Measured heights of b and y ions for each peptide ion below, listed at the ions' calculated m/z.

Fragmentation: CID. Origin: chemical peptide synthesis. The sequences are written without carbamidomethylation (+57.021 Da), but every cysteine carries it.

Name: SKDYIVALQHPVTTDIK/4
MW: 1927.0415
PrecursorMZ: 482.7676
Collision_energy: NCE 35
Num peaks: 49
147.113 7 y1
166.084 4 b3 2+
188.116 2 y3 2+
216.134 13 b2
238.639 1 y4 2+
260.197 50 y2
289.163 3 y5 2+
304.158 51 b5 2+
304.171 51 y8 3+
331.161 15 b3
346.857 6 y9 3+
353.692 224 b6 2+
375.224 70 y3
384.552 23 y10 3+
385.877 8 b10 3+
387.224 11 y7 2+
389.211 94 b7 2+
408.231 184 y11 3+
441.254 398 y12 3+
445.753 62 b8 2+
451.250 14 b12 3+
484.933 2 b13 3+
494.225 42 b4
509.782 9 b9 2+
518.616 5 b14 3+
519.783 218 y9 2+
533.303 7 y14 3+
556.958 16 b15 3+
576.325 327 y10 2+
577.319 54 y5
578.311 13 b10 2+
594.653 14 b16 3+
607.309 261 b5
611.843 999 y11 2+
614.344 9 y16 3+
661.377 176 y12 2+
676.372 11 b12 2+
676.388 11 y6
706.377 66 b6
717.919 6 y13 2+
726.896 4 b13 2+
773.440 5 y7
777.414 45 b7
777.420 45 b14 2+
799.451 2 y14 2+
856.965 1 y15 2+
890.498 1 b8
910.499 3 y8
1155.616 1 b10

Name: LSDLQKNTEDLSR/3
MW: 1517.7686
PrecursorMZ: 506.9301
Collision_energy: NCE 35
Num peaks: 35
175.119 7 y1
188.121 1 y3 2+
201.123 113 b2
245.635 4 y4 2+
262.151 37 y2
310.156 4 y5 2+
316.150 63 b3
343.198 5 b6 2+
360.680 28 y6 2+
375.235 72 y3
400.219 26 b7 2+
417.701 8 y7 2+
429.234 55 b4
450.743 58 b8 2+
481.749 68 y8 2+
490.262 325 y4
515.264 19 b9 2+
545.778 174 y9 2+
557.293 52 b5
572.778 77 b10 2+
602.320 180 y10 2+
619.305 117 y5
629.320 17 b11 2+
659.833 999 y11 2+
672.836 4 b12 2+
685.388 37 b6
703.350 518 y12 2+
720.352 36 y6
799.431 26 b7
834.395 16 y7
900.479 13 b8
962.490 2 y8
1029.521 2 b9
1090.549 1 y9
1144.548 2 b10

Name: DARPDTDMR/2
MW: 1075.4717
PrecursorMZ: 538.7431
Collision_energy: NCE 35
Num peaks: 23
175.119 48 y1
187.071 3 b2
261.621 1 y4 2+
278.130 1 b5 2+
306.159 999 y2
319.134 1 y5 2+
343.172 25 b3
367.661 3 y6 2+
386.167 2 b7 2+
421.186 3 y3
440.225 27 b4
445.711 15 y7 2+
451.687 3 b8 2+
481.230 525 y8 2+
522.234 89 y4
555.252 92 b5
637.261 5 y5
656.300 177 b6
734.314 61 y6
771.327 962 b7
890.415 1 y7
902.367 71 b8
961.452 1 y8